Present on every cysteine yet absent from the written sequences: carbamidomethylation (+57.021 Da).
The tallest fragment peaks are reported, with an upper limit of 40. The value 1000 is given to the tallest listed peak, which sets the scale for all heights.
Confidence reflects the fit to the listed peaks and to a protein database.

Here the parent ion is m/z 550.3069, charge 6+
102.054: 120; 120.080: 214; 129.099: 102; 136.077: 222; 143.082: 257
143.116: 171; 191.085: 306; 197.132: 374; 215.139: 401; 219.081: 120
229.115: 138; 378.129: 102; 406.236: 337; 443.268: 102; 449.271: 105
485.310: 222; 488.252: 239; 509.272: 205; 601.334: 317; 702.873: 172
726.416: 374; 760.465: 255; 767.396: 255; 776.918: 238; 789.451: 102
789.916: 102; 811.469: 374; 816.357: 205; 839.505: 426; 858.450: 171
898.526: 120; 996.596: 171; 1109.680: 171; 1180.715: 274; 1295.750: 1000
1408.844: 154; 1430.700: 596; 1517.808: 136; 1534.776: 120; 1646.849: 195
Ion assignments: 760.465 y6 | 449.271 y7++ +H | 996.596 y8 +V | 1109.680 y9 +I | 1180.715 y10 +A | 1295.750 y11 +D | 1408.844 y12 +L | 102.054 a1 | 215.139 a2
Candidates, best first: {"EILDAVAAHVRPGITTDELDAIVHKETVKR": "60%"}

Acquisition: Experimental condition: organism: Schwanniomyces etchellsii; strain: CECT 11406; material: yeast cells. Proteolytic enzyme: trypsin. What were the spectra measured on? TripleTOF 6600+.